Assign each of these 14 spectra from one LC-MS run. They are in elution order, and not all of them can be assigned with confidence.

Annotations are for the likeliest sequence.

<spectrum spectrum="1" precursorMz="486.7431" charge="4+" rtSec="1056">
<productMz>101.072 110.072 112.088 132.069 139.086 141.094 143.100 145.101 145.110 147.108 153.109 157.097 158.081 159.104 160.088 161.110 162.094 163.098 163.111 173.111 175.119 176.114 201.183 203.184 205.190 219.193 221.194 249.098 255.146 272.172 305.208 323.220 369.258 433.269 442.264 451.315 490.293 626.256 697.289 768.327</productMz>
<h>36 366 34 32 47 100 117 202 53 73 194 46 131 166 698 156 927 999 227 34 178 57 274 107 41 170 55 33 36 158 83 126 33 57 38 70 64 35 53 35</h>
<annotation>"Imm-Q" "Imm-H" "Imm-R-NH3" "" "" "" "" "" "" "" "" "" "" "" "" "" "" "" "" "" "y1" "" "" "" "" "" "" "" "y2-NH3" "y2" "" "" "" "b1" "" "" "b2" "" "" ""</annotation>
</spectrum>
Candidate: [iTRAQ8plex]-QGVEHEASRDEEPR at M+1 (confidence 0.65)

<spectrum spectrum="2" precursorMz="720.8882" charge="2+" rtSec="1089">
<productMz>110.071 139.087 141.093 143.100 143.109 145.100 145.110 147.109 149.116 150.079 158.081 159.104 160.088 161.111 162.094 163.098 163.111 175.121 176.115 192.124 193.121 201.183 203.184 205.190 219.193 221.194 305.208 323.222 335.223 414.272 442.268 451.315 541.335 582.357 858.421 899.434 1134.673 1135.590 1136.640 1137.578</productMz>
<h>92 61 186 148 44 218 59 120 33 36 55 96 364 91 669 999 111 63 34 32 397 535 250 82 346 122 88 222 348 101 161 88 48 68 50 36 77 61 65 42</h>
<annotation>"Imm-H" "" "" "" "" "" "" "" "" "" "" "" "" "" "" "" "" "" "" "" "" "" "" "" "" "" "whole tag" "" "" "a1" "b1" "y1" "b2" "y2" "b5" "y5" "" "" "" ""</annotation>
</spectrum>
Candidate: [iTRAQ8plex]-HVSDDMK[iTRAQ8plex] at M+1 (confidence 0.60)

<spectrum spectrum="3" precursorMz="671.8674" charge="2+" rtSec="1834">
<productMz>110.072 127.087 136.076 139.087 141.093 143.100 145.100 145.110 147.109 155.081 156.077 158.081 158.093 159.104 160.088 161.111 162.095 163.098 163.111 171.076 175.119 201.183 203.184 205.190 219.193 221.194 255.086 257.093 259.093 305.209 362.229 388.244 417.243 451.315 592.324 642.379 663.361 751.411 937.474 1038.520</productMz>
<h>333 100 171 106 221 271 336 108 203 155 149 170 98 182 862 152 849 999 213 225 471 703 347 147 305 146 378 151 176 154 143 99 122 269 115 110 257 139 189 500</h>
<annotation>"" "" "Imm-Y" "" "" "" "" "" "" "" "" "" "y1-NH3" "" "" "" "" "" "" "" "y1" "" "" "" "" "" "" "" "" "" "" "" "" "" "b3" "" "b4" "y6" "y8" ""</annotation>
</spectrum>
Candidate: [iTRAQ8plex]-TGEALQYTR (confidence 0.75)

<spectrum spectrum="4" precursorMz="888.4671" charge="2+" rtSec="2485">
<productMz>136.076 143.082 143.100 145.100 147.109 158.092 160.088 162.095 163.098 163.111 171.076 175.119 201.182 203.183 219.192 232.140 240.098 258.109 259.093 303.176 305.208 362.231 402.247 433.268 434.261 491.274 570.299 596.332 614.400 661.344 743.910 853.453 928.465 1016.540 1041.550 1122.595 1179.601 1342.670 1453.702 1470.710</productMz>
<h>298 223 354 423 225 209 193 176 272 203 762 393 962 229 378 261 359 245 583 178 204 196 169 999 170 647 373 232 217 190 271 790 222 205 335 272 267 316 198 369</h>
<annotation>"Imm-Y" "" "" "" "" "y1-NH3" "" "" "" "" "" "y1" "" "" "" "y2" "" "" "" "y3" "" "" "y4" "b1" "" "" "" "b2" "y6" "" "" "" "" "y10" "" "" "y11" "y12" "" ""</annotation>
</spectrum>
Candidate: [iTRAQ8plex]-QYYEGSEIVVAGR at M+1 (confidence 0.99)
Modifications: an iTRAQ 8-plex tag on the N-terminus
Molecular formula: C72[13C]7H123N20[15N]O25
Theoretical neutral mass: 1773.9204 Da
Intensity explained: 28%
From protein: Inter-alpha-trypsin inhibitor heavy chain H1 (ITIH1, P19827)

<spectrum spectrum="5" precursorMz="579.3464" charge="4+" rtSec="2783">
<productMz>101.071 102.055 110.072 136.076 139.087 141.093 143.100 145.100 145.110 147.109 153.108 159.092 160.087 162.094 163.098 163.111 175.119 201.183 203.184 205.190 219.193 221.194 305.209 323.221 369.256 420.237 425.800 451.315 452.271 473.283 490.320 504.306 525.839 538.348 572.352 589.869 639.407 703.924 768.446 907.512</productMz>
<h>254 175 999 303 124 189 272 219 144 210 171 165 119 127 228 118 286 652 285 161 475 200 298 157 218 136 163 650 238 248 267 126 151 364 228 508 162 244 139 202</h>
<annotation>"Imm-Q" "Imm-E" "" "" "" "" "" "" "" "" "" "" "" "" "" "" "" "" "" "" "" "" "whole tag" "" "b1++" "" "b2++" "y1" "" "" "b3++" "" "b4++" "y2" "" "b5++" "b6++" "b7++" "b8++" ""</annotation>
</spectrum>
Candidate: [iTRAQ8plex]-K[iTRAQ8plex]LEAQVQ[Deamidated]ELQSK[iTRAQ8plex] (confidence 0.95)
Modifications: an iTRAQ 8-plex tag on the N-terminus, an iTRAQ 8-plex tag on K1, deamidation on Q7 and an iTRAQ 8-plex tag on K12
Molecular formula: C81[13C]21H176N25[15N]3O31
Theoretical neutral mass: 2313.3672 Da
Intensity explained: 35%
From protein: Myosin-11 (MYH11, P35749)

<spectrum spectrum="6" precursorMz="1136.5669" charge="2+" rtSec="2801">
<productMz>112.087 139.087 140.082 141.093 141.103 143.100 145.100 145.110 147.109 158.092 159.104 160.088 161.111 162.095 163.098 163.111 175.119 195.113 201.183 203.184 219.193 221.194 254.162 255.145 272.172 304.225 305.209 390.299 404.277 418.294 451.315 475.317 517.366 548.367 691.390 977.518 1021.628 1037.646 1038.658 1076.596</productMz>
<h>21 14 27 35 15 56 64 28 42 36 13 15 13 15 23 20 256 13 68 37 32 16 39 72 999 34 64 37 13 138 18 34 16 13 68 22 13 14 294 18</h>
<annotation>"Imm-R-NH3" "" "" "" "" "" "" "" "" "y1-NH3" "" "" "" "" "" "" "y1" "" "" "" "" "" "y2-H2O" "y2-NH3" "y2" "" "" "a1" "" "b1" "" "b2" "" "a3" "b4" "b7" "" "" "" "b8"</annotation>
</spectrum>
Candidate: [iTRAQ8plex]-IGTDGTQVAM[Oxidation]VQFTDDPR at M+1 (confidence 0.85)
Modifications: an iTRAQ 8-plex tag on the N-terminus and oxidation on M10
Molecular formula: C89[13C]7H155N26[15N]O34S
Theoretical neutral mass: 2270.1156 Da
Intensity explained: 63%
From protein: Collagen alpha-1(XIV) chain (COL14A1, Q05707)

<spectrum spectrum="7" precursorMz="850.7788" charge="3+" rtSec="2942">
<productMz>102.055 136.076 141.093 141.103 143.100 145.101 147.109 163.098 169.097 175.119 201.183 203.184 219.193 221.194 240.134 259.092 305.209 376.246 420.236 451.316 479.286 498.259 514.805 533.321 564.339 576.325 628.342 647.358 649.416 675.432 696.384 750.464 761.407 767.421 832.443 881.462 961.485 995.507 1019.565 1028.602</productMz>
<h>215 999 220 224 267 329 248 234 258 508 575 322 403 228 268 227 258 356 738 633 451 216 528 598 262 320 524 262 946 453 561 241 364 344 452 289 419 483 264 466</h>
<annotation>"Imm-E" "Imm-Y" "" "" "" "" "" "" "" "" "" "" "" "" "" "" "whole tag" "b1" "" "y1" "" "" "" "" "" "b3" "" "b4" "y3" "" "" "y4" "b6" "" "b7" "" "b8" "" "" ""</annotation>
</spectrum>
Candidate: [iTRAQ8plex]-AAEAGGAEEQYGFLTTPTK[iTRAQ8plex] at M+1 (confidence 0.90); or [iTRAQ8plex]-AAEAGGAEEQ[Deamidated]YGFLTTPTK[iTRAQ8plex] (confidence 0.10)
Modifications: an iTRAQ 8-plex tag on the N-terminus and an iTRAQ 8-plex tag on K19
Molecular formula: C99[13C]14H177N27[15N]2O37
Theoretical neutral mass: 2548.3271 Da
Intensity explained: 34%
From protein: Microtubule-associated protein 1B (MAP1B, P46821)

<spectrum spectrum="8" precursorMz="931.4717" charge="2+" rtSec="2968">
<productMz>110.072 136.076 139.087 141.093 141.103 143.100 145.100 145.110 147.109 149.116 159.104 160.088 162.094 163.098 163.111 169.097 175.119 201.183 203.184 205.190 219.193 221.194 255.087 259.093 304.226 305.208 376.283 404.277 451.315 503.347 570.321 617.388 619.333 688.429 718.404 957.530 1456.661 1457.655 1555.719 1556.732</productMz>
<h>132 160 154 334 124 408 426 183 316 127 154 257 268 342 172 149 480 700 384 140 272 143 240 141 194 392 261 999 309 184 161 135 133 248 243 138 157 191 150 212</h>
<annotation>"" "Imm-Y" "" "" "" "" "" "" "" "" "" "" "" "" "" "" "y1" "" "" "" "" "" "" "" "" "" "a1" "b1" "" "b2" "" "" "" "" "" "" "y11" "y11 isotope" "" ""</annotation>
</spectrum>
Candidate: [iTRAQ8plex]-VVEQMC[Carbamidomethyl]ITQYER at M+2 (confidence 0.40)

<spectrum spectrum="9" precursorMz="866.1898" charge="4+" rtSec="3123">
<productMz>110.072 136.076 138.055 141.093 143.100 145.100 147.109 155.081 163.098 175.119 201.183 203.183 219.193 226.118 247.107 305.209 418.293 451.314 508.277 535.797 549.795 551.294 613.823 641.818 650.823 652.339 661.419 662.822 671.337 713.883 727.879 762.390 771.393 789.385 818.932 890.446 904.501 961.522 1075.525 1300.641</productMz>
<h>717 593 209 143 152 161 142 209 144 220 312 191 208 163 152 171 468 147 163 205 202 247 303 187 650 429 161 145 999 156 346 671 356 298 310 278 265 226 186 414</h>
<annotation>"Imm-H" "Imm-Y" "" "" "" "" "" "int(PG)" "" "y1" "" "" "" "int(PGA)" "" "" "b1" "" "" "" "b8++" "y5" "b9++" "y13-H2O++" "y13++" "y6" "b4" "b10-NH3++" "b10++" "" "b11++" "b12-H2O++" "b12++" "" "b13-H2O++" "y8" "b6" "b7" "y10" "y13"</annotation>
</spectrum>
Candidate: [iTRAQ8plex]-LSGVQDGHQDISLLYTEPGAGQTHTAASFR at M+1 (confidence 0.99)
Modifications: an iTRAQ 8-plex tag on the N-terminus
Molecular formula: C143[13C]7H234N43[15N]O50
Theoretical neutral mass: 3459.7326 Da
Intensity explained: 75%
From protein: Collagen alpha-1(XVIII) chain (COL18A1, P39060)

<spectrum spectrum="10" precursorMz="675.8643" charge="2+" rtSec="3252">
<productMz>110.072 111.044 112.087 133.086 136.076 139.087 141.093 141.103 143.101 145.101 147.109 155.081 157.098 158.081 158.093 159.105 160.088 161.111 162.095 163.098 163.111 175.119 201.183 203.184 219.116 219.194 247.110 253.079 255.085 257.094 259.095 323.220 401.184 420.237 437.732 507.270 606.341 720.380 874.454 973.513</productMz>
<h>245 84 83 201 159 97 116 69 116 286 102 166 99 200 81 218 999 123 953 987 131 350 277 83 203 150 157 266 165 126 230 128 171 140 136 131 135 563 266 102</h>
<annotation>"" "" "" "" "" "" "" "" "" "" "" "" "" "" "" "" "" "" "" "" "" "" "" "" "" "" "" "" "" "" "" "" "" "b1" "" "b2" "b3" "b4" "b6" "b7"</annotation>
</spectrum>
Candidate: [iTRAQ8plex]-DSVNPGVM[Oxidation]VL (confidence 0.80)

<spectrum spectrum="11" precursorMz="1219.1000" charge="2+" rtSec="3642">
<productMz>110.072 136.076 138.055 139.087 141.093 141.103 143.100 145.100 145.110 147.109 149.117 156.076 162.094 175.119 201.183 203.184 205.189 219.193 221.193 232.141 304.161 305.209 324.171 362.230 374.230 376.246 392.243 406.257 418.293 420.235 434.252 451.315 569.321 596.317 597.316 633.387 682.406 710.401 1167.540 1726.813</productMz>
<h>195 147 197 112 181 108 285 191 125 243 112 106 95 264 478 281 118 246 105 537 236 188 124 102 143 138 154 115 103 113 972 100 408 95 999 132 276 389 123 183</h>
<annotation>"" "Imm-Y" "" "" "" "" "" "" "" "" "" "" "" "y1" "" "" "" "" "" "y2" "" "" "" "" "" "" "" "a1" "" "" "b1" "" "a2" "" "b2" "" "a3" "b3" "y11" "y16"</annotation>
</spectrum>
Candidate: [iTRAQ8plex]-EYIPTVFDNYSAQSAVDGR at M+1 (confidence 0.90)
Modifications: an iTRAQ 8-plex tag on the N-terminus
Molecular formula: C101[13C]7H162N27[15N]O36
Theoretical neutral mass: 2435.1912 Da
Intensity explained: 48%
From protein: Rho-related GTP-binding protein RhoG (RHOG, P84095)

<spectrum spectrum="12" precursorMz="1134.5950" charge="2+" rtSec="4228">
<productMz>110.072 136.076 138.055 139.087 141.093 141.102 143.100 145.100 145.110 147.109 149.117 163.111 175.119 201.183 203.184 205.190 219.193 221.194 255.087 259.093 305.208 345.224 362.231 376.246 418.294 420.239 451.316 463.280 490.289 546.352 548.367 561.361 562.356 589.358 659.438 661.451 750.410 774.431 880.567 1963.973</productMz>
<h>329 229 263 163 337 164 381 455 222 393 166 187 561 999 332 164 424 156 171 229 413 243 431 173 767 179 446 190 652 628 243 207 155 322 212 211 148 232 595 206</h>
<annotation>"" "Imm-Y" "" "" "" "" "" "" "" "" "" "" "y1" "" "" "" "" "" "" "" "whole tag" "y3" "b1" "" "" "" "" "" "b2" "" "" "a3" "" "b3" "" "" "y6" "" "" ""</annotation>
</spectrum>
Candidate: [iTRAQ8plex]-GQVLNSDELQELYEGLR at M+1 (confidence 0.75)

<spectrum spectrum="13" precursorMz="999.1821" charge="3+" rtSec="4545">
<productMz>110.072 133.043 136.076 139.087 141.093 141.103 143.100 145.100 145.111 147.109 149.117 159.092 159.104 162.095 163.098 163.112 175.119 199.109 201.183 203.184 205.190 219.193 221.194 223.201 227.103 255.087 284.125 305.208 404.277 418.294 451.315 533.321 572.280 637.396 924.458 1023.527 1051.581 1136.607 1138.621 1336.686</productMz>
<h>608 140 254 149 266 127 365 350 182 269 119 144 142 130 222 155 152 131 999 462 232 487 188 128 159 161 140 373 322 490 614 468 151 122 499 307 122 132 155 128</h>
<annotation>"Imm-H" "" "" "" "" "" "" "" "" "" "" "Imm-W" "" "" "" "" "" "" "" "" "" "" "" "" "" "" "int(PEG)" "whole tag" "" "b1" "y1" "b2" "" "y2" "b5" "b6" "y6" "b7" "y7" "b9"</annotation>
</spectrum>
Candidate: [iTRAQ8plex]-IDFEDVIAEPEGTHSFD[Dehydrated]GIWK[iTRAQ8plex] (confidence 0.85)
Modifications: an iTRAQ 8-plex tag on the N-terminus, dehydration on D17 and an iTRAQ 8-plex tag on K21
Molecular formula: C124[13C]14H203N31[15N]2O41
Theoretical neutral mass: 2994.5225 Da
Intensity explained: 40%
From protein: Caveolin-1 (CAV1, Q03135)

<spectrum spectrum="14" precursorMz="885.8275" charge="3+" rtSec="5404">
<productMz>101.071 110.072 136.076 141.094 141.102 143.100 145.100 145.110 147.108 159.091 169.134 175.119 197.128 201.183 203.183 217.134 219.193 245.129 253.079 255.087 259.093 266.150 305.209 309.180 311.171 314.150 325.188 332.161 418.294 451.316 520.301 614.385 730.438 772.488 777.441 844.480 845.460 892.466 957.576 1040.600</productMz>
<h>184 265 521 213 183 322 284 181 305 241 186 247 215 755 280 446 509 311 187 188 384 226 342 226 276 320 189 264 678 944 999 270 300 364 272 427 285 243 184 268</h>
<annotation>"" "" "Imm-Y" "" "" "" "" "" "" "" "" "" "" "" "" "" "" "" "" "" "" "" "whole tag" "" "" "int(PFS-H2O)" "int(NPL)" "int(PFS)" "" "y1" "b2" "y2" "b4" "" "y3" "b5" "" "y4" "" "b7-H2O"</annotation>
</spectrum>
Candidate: [iTRAQ8plex]-TNPLNITLPFSFIDYYK[iTRAQ8plex] at M+1 (confidence 0.99)
Modifications: an iTRAQ 8-plex tag on the N-terminus and an iTRAQ 8-plex tag on K17
Molecular formula: C113[13C]14H192N26[15N]2O33
Theoretical neutral mass: 2653.4617 Da
Intensity explained: 40%
From protein: Heat shock 70 kDa protein 12A (HSPA12A, O43301)

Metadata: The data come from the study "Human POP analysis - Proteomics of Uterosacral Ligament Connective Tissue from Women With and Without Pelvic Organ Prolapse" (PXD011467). Biological source: Homo sapiens. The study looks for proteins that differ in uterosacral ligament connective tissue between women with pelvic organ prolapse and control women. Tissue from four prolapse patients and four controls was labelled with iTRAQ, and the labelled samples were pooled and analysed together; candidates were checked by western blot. The sample: material: uterosacral ligament connective tissue. The digesting enzyme was trypsin. The mass spectrometer was Q Exactive.